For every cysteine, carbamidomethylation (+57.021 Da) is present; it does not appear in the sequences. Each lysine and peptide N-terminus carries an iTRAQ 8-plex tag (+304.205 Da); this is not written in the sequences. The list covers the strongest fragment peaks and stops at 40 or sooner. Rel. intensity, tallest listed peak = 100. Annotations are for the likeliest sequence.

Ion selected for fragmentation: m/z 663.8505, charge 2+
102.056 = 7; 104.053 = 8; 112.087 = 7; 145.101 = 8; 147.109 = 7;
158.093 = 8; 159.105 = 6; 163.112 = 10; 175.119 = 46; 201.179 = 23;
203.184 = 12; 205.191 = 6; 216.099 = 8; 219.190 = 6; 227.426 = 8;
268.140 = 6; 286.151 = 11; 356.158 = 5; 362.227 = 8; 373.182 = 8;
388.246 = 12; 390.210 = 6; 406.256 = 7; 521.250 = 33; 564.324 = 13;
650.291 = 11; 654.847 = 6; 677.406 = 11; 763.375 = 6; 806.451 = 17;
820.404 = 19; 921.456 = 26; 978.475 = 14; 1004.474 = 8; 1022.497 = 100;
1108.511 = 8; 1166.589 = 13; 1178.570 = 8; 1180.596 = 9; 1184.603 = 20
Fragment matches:
y1 +R	175.119
y3 +SQ	390.210
y4 +M	521.250
y5 +E	650.291
y6 +L	763.375
y7 +G	820.404
y8 +T	921.456
b1 +T	406.256
b3 +TG	564.324
b4 +L	677.406
b5 +E	806.451
y1-NH3	158.093
y2-NH3	286.151
y3-NH3	373.182
precursor-H2O²⁺	654.847
int(SQ)	216.099
Imm-E	102.056
Imm-M	104.053
Imm-R-NH3	112.087
Top candidate: TTGLEMSQR (prob. 99%)
Calculated mass: 1325.6916 Da
Precursor mass error: -3.9 ppm
Share of listed intensity explained: 46%
Bond coverage: 7 of 8
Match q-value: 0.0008
Source protein: Desmoplakin (DSP, A0A452EHR7)
Species: Capra hircus
Order not fixed by the main ion series: S7-Q8

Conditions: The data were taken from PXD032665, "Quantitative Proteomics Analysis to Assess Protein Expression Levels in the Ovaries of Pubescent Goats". Sample from Capra hircus. Experimental condition: strain: Anhui white goat; material: ovary; itraq mix: prepubertal and pubertal ovaries. The protease here was trypsin. The data come from Q Exactive HF.